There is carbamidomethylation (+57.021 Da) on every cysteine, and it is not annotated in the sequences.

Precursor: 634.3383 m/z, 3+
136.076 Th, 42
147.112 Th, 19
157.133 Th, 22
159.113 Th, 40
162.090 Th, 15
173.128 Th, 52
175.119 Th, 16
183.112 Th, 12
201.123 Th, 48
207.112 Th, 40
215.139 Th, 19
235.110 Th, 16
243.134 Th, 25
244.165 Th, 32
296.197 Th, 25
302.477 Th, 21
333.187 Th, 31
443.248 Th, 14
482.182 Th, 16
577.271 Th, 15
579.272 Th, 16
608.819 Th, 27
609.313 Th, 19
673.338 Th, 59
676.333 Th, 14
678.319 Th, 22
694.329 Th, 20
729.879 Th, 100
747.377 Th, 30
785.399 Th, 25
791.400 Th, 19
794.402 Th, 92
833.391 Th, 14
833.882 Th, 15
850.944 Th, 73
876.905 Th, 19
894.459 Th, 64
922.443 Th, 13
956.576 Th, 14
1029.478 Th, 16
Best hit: LSLEIEQLELQ(deam)RDSAR [tentative, 50%]; alternatively LSLEIEQ(deam)LELQRDSAR [tentative, 45%]
Same sequence; the site is what is uncertain.
Protein match: C4b-binding protein alpha chain (C4BPA, P04003)
Residues: 574-589
Measured neutral mass: 1899.993 Da
Interpreted peaks for the leading candidate:
- a2+, 173.128
- y1+, 175.119
- b2-H2O+, 183.112
- b2+, 201.123
- internal LE-CO, 215.139
- internal LE, 243.134
- b3-H2O+, 296.197
- y3+, 333.187
- b4+, 443.248
- y10++, 608.819
- y11++, 673.338
- y12++, 729.879
- y13-H2O++, 785.399
- y13++, 794.402
- y14++, 850.944
- y15++, 894.459

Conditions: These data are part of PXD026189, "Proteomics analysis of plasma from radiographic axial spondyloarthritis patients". The specimen is from Homo sapiens. Protease used: trypsin. The mass spectrometer used for acquisition was Q Exactive HF.